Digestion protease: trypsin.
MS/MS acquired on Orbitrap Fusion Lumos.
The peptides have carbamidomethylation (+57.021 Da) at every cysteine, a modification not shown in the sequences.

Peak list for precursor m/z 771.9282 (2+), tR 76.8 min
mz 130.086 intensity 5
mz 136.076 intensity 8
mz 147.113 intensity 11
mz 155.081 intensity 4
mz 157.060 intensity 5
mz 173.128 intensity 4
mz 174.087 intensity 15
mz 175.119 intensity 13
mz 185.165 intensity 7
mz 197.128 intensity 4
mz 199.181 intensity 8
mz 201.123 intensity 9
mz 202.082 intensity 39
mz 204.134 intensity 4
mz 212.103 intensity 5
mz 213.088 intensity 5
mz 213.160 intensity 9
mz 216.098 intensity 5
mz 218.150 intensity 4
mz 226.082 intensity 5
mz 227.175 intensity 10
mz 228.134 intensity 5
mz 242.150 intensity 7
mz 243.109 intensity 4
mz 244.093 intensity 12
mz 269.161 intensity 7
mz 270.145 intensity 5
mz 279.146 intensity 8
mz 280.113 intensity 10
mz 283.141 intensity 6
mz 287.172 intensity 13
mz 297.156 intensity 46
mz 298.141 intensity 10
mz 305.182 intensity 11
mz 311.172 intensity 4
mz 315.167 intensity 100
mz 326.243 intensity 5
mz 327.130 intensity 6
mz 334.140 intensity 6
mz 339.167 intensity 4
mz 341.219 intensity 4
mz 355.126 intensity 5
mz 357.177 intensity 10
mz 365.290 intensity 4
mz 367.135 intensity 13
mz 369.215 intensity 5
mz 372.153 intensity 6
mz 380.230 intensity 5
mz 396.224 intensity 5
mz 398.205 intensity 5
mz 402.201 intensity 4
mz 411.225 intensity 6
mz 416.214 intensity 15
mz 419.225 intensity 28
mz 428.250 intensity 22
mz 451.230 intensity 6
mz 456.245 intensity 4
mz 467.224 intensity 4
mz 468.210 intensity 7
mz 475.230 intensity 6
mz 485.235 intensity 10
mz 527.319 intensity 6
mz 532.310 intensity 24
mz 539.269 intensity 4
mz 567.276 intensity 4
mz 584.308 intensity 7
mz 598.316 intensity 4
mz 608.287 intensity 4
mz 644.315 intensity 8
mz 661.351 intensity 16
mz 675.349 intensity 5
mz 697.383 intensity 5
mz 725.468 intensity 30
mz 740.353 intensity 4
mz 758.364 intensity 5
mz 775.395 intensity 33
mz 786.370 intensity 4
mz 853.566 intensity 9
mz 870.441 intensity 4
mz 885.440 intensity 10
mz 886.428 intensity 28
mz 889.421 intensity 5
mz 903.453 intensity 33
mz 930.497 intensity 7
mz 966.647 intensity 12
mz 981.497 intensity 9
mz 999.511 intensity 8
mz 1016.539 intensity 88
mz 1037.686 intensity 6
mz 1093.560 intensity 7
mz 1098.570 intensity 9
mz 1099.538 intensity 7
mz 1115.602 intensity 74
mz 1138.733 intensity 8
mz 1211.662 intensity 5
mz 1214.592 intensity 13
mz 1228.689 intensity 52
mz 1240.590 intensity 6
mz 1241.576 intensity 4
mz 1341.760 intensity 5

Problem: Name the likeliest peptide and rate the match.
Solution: NSIIVLQNELNSAK (confidence 0.99)

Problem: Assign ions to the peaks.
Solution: 130.086 [y1-NH3], 147.113 [y1], 174.087 [a2], 185.165 [internal IV-CO], 199.181 [internal II-CO], 201.123 [y2-NH3], 202.082 [b2], 213.160 [internal IV], 216.098 [internal NE-CO], 218.150 [y2], 226.082 [internal NE-H2O], 227.175 [internal II], 228.134 [internal LN], 242.150 [internal LQ], 243.109 [internal QN], 244.093 [internal NE], 287.172 [a3], 297.156 [b3-H2O], 298.141 [b3-NH3], 305.182 [y3], 315.167 [b3], 326.243 [internal IIV], 339.167 [internal NEL-H2O], 341.219 [internal VLQ], 357.177 [internal NEL], 372.153 [internal QNE], 402.201 [y4-NH3], 411.225 [b4-NH3], 419.225 [y4], 428.250 [b4], 485.235 [internal LQNE], 527.319 [b5], 532.310 [y5], 661.351 [y6], 758.364 [y7-NH3], 775.395 [y7], 885.440 [y8-H2O], 886.428 [y8-NH3], 903.453 [y8], 999.511 [y9-NH3], 1016.539 [y9], 1098.570 [y10-NH3], 1115.602 [y10], 1211.662 [y11-NH3], 1228.689 [y11]